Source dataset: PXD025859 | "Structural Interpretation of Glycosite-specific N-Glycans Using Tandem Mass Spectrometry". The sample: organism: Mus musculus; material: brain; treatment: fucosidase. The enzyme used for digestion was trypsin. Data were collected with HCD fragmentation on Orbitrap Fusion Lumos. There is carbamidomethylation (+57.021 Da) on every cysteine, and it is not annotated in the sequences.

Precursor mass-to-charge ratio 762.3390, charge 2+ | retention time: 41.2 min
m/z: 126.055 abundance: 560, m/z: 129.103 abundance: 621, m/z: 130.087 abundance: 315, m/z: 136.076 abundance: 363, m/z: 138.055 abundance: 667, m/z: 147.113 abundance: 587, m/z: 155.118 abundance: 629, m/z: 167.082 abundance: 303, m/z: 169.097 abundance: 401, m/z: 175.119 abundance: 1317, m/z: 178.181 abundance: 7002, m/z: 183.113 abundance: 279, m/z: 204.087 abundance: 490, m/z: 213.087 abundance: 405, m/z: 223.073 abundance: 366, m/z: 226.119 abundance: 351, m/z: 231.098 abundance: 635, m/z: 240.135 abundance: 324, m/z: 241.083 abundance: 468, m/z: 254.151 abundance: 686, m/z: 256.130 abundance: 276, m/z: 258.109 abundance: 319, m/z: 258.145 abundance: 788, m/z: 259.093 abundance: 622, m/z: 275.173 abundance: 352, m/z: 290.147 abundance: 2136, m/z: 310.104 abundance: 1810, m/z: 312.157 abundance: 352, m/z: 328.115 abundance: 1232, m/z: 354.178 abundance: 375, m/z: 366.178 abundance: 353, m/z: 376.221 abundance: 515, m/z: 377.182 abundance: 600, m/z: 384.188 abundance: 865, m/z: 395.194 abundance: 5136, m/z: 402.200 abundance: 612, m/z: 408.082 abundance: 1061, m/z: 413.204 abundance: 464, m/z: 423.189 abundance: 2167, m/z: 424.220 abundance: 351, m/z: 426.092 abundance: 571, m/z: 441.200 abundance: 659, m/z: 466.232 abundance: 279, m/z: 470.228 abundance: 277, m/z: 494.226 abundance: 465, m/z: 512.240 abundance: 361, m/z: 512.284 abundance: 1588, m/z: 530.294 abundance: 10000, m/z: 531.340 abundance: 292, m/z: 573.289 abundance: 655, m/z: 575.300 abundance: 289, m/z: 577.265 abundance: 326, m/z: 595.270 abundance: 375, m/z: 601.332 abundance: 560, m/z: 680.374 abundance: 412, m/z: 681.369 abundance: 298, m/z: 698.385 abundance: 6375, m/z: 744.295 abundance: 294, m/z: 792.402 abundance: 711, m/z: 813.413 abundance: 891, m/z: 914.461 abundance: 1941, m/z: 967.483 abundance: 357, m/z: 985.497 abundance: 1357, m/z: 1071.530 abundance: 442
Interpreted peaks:
- y5, 530.294
- y7, 698.385
- y9, 914.461
- y5-H2O, 512.284
- y10, 985.497
- b3-H3PO4, 328.115
- b3-H2O, 408.082
- y8, 813.413
- internal-PGTQ, 384.188
- y2-NH3, 258.145
- b4-H3PO4, 441.200
- a2, 231.098
- b2, 259.093
- y1-H2O, 129.103
- y1, 147.113
- b3, 426.092
- y6, 601.332
- y3, 376.221
- b2-H2O, 241.083
- y7-H2O, 680.374
- internal-DP, 213.087
- internal-PA, 169.097
- b5-H3PO4, 512.240
- y10-H2O, 967.483
- y2, 275.173
- internal-PAPGT, 424.220
- internal-APG, 226.119
- y1-NH3, 130.087
- internal-PGT, 256.130
First choice: EES(ph)LATDPAPGTQK
Chance of being right: 0.99
Modifications: phosphorylation on S3
Molecular formula: C60H99N16O28P
Calculated monoisotopic mass: 1522.6552 Da
Error: +5.4 ppm
Intensity explained: 52%
From protein: Isoform 7 of PALM2-AKAP2 fusion protein (Pakap, O54931-7)
Location: 353-366
Precursor neutral mass: 1522.663 Da